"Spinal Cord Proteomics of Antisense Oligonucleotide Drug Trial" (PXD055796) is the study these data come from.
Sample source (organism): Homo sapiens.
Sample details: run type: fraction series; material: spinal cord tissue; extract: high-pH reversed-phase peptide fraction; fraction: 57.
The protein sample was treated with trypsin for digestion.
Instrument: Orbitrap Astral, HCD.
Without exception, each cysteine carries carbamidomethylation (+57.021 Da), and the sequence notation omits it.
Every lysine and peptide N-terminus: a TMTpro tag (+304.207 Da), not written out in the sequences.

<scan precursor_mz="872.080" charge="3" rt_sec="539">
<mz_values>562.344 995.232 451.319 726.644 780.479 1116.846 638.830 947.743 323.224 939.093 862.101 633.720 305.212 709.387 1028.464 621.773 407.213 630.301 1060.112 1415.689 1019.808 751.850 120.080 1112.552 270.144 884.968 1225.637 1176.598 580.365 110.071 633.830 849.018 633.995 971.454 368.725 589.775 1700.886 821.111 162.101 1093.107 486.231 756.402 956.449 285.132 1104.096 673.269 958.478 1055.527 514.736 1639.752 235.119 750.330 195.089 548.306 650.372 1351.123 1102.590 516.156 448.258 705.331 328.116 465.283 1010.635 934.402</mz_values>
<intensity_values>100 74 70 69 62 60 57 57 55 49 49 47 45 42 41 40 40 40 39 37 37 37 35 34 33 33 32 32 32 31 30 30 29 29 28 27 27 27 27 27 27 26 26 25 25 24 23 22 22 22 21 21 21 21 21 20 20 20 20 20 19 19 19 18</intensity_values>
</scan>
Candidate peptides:
1. QEFM[+15.9949]DGMTELGCDSIEK (confidence 0.99)
Modified residues: oxidation on M4; Calculated mass: 2613.2258 Da; Explained intensity: 25%; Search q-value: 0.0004; Protein: DCN1-like protein 1 (DCUN1D1, Q96GG9); Protein positions: 120-136; Order not shown by the fragments: Q1-F3, M4-D5, M7-E9, S14-I15
Interpreted peaks: 120.080 imm(F), 305.212 whole tag, 448.258 y5^2+, 451.319 y1, 562.344 y2-H2O, 580.365 y2, 709.387 b3, 780.479 y4, 971.454 b5, 1028.464 b6, 1055.527 y6, 1112.552 y7, 1225.637 y8